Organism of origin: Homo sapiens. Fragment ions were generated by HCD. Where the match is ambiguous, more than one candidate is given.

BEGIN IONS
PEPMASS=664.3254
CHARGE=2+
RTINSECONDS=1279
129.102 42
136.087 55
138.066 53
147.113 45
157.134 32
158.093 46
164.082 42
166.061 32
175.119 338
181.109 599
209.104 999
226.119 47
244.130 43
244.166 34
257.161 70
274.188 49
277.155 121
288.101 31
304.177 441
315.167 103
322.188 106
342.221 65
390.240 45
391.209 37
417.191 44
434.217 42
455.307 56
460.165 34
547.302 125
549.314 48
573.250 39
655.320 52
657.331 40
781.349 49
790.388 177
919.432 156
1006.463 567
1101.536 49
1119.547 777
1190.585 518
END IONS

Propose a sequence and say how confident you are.
HALSENELC(+57.02)VR, probability 99%

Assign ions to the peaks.
158.093 = y1-NH3 | 175.119 = y1 | 181.109 = a2 | 209.104 = b2 | 257.161 = y2-NH3 | 274.188 = y2 | 304.177 = b3-H2O | 322.188 = b3 | 391.209 = b4-H2O | 417.191 = y3-NH3 | 434.217 = y3 | 460.165 = SENE internal | 547.302 = y4 | 655.320 = p-H2O++ | 781.349 = b7 | 790.388 = y6 | 919.432 = y7 | 1006.463 = y8 | 1101.536 = y9-H2O | 1119.547 = y9 | 1190.585 = y10